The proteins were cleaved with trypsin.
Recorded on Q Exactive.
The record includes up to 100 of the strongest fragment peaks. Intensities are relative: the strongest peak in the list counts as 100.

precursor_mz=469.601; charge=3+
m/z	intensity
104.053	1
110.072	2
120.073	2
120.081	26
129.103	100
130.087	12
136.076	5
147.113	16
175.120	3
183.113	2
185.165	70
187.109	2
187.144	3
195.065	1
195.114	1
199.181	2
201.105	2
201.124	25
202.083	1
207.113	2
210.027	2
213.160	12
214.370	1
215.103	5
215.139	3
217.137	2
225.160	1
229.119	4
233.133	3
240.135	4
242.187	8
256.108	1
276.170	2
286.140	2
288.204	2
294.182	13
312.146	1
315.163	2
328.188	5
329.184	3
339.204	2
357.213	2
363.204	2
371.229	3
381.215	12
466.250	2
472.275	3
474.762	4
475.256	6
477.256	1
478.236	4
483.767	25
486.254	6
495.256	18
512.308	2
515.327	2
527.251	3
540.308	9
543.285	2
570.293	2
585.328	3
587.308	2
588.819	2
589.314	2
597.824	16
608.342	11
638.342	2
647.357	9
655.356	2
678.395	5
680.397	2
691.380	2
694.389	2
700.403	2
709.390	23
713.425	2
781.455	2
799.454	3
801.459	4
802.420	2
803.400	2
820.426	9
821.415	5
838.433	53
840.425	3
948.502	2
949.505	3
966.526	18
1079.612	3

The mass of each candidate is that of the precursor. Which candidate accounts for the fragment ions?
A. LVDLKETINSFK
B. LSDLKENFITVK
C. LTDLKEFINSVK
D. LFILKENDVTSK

A

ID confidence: 99%
Peaks accounted for: {"120.081": "immonium F", "129.103": "y1-H2O", "130.087": "y1-NH3", "147.113": "y1", "185.165": "a2", "187.109": "internal-VD-CO", "187.144": "internal-TI-CO", "201.124": "internal-DL-CO", "202.083": "internal-NS", "213.160": "b2", "215.103": "internal-VD", "215.139": "internal-TI", "229.119": "internal-DL", "242.187": "internal-LK", "276.170": "y2-H2O", "294.182": "y2", "328.188": "b3", "329.184": "internal-TIN", "357.213": "internal-DLK", "363.204": "y3-H2O", "371.229": "internal-LKE", "381.215": "y3", "472.275": "internal-LKET", "474.762": "y8-H2O++", "475.256": "y8-NH3++", "478.236": "y4-NH3", "483.767": "y8++", "486.254": "internal-DLKE", "495.256": "y4", "540.308": "y9++", "588.819": "y10-H2O++", "589.314": "y10-NH3++", "597.824": "y10++", "608.342": "y5", "647.357": "y11++", "680.397": "b6-H2O", "691.380": "y6-H2O", "709.390": "y6", "781.455": "b7-H2O", "799.454": "b7", "820.426": "y7-H2O", "838.433": "y7", "949.505": "y8-NH3", "966.526": "y8", "1079.612": "y9"}